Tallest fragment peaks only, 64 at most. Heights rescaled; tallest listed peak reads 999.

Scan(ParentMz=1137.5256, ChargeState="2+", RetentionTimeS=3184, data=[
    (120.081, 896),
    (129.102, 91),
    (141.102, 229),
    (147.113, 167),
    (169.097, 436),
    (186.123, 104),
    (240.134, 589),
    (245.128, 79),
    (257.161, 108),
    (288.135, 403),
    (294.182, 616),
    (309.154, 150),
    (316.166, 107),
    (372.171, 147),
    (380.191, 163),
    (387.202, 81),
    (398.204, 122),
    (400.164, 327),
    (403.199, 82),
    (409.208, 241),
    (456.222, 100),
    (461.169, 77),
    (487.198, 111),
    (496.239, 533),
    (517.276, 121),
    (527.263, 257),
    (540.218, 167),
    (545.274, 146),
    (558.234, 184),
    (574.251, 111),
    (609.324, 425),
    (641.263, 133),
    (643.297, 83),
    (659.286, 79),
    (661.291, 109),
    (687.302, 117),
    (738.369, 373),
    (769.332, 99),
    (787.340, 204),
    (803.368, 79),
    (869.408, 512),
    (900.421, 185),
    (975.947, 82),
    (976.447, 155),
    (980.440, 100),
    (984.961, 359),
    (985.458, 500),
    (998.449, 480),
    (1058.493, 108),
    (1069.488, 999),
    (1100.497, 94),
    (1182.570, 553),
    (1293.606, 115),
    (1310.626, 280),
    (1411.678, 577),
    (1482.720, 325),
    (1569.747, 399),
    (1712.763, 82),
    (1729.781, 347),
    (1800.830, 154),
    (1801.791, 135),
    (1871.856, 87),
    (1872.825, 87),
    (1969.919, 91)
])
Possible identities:
* GTFPAAC[Carbamidomethyl]SATQIAEMELSDFK (99%)
PTMs: carbamidomethylation on C7
Molecular formula: C98H152N24O34S2
Calculated monoisotopic mass: 2273.0344 Da
Cleavages seen: 19 of 20
Neutral mass: 2273.037 Da
Stretches of unproven order: G1-T2
Interpreted peaks:
1069.49 → y9
120.08 → imm. F
294.18 → y2
240.13 → int(PAA)
1411.68 → y12
1182.57 → y10
496.24 → y4
869.41 → y7
985.46 → y18^2+ isotope
998.45 → y8
169.10 → int(PA)
609.32 → y5
288.14 → b3-H2O
1569.75 → y14
738.37 → y6
984.96 → y18^2+
1729.78 → y15
400.16 → int(PAAC[Carbamidomethyl])
1482.72 → y13
1310.63 → y11
527.26 → b6-H2O
409.21 → y3
141.10 → int(PA-CO)
558.23 → int(PAAC[Carbamidomethyl]SA)
147.11 → y1
976.45 → y18-NH3^2+
1800.83 → y16
545.27 → b6
517.28 → a6
1293.61 → y11-NH3
487.20 → int(PAAC[Carbamidomethyl]S)
1058.49 → y19^2+
316.17 → int(FPA)
456.22 → b5-H2O
980.44 → y8-H2O
1100.50 → y20-NH3^2+
129.10 → y1-H2O
1871.86 → y17
1712.76 → y15-NH3
975.95 → y18-H2O^2+
403.20 → b4
387.20 → int(FPAA)
245.13 → int(FP)
461.17 → int(AEME)

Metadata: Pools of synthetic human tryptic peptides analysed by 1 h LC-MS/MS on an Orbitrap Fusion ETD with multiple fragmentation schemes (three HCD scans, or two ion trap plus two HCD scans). Sample details: run type: standard. Peptide fragmentation: HCD. These are synthetic peptides, not a digest.